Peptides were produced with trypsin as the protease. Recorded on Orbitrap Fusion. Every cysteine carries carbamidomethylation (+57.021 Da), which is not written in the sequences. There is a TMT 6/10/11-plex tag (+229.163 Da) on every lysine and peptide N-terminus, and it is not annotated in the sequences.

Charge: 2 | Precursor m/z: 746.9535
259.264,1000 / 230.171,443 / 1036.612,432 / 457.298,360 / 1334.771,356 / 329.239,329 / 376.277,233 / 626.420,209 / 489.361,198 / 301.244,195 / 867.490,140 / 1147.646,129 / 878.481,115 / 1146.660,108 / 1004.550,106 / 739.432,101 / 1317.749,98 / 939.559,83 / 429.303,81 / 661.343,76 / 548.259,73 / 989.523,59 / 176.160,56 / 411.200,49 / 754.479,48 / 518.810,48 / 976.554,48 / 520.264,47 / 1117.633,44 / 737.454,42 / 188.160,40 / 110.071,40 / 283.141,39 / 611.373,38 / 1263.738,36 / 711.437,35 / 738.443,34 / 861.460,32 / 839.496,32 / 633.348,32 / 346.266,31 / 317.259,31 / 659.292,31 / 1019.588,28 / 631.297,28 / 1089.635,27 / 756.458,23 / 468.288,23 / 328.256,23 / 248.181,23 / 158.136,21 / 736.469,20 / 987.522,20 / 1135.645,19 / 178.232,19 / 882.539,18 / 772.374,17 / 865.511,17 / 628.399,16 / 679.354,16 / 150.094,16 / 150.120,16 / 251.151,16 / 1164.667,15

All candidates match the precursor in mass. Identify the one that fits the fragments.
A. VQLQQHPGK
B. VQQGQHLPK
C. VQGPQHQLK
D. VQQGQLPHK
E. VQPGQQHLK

Choice E, VQPGQQHLK. b and y ions matched to peaks: 7 for A, 7 for B, 13 for C, 7 for D and 16 for E.

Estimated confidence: 0.99
Fragment annotation: 376.277 (y1), 489.361 (y2), 626.420 (y3), 754.479 (y4), 882.539 (y5), 939.559 (y6), 1036.612 (y7), 518.810 (y7^2), 1164.667 (y8), 329.239 (b1), 457.298 (b2), 611.373 (b4), 739.432 (b5), 867.490 (b6), 1004.550 (b7), 1117.633 (b8), 736.469 (y4-H2O), 737.454 (y4-NH3), 865.511 (y5-NH3), 1019.588 (y7-NH3), 1147.646 (y8-NH3), 987.522 (b7-NH3), 301.244 (a1), 429.303 (a2), 711.437 (a5), 839.496 (a6), 976.554 (a7), 1089.635 (a8), 738.443 (precursor-NH3^2), 251.151 (internal HL), 283.141 (internal QPG), 411.200 (internal QPGQ), 548.259 (internal PGQQH), 661.343 (internal PGQQHL), 110.071 (imm(H)), 230.171 (cleaved tag)